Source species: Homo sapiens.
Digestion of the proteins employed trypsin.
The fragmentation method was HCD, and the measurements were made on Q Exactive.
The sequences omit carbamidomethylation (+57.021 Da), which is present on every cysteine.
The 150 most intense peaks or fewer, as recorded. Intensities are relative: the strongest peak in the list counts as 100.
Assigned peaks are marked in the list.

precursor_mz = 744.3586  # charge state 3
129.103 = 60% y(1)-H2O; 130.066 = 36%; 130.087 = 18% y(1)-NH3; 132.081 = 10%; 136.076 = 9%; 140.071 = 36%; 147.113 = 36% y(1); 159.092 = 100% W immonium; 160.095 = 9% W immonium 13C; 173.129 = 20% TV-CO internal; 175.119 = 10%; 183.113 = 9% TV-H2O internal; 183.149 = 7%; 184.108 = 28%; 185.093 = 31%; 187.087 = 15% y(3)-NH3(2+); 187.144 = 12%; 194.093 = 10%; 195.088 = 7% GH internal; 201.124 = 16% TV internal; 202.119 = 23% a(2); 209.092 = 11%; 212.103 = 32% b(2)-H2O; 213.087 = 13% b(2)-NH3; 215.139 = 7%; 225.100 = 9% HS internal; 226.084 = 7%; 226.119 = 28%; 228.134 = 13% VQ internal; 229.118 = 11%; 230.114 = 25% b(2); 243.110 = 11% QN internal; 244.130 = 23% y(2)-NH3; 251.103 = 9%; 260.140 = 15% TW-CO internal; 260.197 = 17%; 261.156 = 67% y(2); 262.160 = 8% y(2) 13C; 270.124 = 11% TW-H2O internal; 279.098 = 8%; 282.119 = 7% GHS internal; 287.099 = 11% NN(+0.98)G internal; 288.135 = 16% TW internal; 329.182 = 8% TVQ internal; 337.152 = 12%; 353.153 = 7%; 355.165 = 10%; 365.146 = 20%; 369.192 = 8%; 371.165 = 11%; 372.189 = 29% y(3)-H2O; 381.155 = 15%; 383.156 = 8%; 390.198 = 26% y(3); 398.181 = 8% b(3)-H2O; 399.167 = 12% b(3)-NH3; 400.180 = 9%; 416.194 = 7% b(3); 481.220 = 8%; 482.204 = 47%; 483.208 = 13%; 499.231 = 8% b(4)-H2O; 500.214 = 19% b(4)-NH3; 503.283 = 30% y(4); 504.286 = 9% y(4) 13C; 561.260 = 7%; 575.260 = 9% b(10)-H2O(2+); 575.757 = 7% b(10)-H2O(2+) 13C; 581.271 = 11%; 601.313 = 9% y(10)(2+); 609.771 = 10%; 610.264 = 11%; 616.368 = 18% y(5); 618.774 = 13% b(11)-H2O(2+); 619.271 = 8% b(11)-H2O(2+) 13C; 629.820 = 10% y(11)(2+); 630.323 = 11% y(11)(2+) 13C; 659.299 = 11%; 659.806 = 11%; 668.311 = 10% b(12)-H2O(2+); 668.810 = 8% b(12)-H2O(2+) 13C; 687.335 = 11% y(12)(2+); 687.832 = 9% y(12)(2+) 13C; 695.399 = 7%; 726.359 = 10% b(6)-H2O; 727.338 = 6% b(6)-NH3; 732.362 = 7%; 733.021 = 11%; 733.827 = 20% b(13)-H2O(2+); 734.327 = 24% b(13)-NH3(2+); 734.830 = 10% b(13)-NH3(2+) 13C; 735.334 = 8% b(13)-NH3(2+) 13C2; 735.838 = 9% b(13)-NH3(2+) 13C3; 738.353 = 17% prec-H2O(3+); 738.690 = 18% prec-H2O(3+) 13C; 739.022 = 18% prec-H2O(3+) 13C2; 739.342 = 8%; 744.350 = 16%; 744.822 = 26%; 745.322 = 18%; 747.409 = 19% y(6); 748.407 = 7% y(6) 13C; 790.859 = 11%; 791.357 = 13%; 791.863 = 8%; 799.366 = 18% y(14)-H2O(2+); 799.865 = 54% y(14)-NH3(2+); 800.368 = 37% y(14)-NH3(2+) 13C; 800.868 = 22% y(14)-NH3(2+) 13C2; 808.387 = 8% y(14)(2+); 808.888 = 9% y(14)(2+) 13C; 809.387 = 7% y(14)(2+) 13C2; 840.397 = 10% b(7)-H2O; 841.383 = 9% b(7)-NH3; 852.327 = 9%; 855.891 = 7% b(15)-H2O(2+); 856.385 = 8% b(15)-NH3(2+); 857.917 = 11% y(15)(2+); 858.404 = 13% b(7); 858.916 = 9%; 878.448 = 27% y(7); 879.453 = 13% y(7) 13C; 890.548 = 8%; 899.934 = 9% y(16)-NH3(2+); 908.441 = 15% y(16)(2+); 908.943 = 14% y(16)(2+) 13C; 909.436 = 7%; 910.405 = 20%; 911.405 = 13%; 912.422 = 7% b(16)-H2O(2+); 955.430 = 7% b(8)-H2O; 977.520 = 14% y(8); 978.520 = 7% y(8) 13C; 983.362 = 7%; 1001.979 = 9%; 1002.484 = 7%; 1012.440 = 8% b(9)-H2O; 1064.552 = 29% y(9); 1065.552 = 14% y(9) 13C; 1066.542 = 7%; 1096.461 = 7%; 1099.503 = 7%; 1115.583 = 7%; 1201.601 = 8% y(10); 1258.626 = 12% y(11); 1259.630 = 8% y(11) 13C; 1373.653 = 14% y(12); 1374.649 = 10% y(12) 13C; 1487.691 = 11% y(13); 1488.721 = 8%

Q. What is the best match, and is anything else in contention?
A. QTWTVQNN(+0.98)GHSVMMLLENK (confident, 99%)